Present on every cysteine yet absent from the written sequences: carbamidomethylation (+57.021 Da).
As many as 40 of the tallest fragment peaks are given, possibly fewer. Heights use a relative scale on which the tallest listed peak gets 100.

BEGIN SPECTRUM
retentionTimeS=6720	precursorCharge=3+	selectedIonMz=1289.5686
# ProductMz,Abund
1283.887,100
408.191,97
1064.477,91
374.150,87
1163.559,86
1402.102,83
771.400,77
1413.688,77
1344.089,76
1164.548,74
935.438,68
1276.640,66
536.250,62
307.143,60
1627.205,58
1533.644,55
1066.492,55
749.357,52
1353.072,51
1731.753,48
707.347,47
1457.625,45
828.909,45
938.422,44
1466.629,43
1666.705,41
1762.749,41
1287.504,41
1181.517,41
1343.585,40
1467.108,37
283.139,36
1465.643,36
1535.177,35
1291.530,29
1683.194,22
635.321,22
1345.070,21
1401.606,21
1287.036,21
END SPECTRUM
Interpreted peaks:
- y(2) +CK, 307.143
- y(3) +T, 408.191
- y(4) +Q, 536.250
- y(5) +V, 635.321
- y(6) +N, 749.357
- y(7) +W, 935.438
- y(8) +E, 1064.477
- y(9) +V, 1163.559
- y(10) +I, 1276.640
- y(11) +H, 1413.688
- y(11)²⁺, 707.347
- y(12)²⁺ +K, 771.400
- y(13)²⁺ +D, 828.909
- y(22)²⁺, 1343.585
- y(25)²⁺ +HQD, 1533.644
- b(3) +VNC, 374.150
- b(7), 938.422
- b(8) +Q, 1066.492
- b(9) +D, 1181.517
- b(23)²⁺, 1402.102
- b(24)²⁺ +E, 1466.629
- b(21)-H2O²⁺, 1287.036
- b(21)-NH3²⁺, 1287.504
- b(24)-H2O²⁺, 1457.625
- precursor-NH3³⁺, 1283.887
- y(22)²⁺ M+1, 1344.089
Proposed peptide: VNCIQWHQDSGCLYSCSDDKHIVEWNVQTCK
Certainty: near certain
Modifications: only the fixed ones | Elemental formula: C163H244N48O54S4 | Error: +3.5 ppm | Backbone bonds with an ion: 17 of 30 | Neutral mass: 3865.684 Da

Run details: The sample was prepared from Homo sapiens. Enzyme: trypsin. The spectra were recorded with HCD fragmentation.